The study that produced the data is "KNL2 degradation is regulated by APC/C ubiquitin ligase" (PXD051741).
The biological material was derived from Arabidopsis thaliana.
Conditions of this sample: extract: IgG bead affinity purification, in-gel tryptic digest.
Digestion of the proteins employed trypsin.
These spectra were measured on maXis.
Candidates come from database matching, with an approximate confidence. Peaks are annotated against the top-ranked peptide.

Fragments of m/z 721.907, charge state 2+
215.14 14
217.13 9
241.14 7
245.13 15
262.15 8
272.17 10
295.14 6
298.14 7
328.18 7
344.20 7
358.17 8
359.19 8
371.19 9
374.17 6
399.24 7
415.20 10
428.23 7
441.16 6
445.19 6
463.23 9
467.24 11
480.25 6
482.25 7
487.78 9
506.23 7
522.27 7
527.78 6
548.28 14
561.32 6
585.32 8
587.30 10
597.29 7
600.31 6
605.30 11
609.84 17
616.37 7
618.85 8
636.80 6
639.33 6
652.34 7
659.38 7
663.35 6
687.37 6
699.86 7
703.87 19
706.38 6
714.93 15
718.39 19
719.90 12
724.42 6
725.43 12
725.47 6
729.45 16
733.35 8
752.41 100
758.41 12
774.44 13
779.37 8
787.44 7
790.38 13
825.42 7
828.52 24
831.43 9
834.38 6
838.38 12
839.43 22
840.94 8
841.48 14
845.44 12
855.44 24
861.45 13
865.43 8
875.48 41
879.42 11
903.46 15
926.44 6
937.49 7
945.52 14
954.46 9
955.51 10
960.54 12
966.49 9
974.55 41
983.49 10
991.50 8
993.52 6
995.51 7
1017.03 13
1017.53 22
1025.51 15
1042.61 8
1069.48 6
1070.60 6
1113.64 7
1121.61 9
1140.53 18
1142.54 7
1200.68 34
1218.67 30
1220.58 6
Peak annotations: 616.37 = y5+, 729.45 = y6+ +I, 828.52 = y7+ +V, 1042.61 = y9+ +DV, 1113.64 = y10+ +A, 1200.68 = y11+ +S, 955.51 = b9+, 597.29 = b6-H2O+, 937.49 = b9-H2O+, 215.14 = a2+
Peptide matches:
1) IESADVVIQEIVK, probability 90%
Molecular formula: C64H111N15O22
Theoretical neutral mass: 1441.8028 Da
Matched intensity: 11%
Backbone bonds with an ion: 7 of 12
Order not fixed by the main ion series: I1-E2, D5-V6, E10-K13